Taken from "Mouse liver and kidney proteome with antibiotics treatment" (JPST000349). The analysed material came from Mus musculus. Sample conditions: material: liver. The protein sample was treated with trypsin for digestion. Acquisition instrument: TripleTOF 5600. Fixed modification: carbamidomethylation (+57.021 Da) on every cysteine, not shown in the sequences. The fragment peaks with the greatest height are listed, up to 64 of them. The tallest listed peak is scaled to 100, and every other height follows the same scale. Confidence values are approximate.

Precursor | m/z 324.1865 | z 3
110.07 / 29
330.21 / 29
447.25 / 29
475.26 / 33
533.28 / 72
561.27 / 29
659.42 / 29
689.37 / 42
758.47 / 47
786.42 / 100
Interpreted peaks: {"y5": 561.27, "y6": 689.37, "y7": 786.42}
Top hit: LAPKGNQSR 0.90
Mods: none | Formula: C40H71N15O13 | Calculated monoisotopic mass: 969.5356 Da | Precursor error: +2.2 ppm | Share of listed intensity explained: 39% | Bonds covered: 3 of 8 | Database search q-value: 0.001 | Organism: Mus musculus | Measured neutral mass: 969.538 Da